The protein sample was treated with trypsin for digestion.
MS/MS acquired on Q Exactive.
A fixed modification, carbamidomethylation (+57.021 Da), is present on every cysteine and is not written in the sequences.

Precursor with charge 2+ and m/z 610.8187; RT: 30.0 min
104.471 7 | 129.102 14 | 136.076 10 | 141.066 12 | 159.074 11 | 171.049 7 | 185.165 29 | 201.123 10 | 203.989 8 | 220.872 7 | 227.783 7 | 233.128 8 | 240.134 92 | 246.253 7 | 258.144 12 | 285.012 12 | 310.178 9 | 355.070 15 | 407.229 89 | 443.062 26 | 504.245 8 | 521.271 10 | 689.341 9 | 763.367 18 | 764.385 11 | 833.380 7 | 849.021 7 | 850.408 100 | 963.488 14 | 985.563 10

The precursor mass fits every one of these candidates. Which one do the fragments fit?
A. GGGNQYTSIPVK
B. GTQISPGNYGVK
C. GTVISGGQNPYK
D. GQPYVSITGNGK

Answer: C
The number of matched b and y ions is 0 for A, 1 for B, 8 for C and 0 for D.

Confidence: 0.99
Annotation: 129.10 [y1-H2O], 136.08 [Y immonium], 141.07 [b2-H2O], 159.07 [b2], 201.12 [internal TV], 240.13 [b3-H2O], 258.14 [b3], 310.18 [y2], 407.23 [y3], 504.25 [y4-NH3], 521.27 [y4], 763.37 [y7], 833.38 [y8-NH3], 850.41 [y8], 963.49 [y9]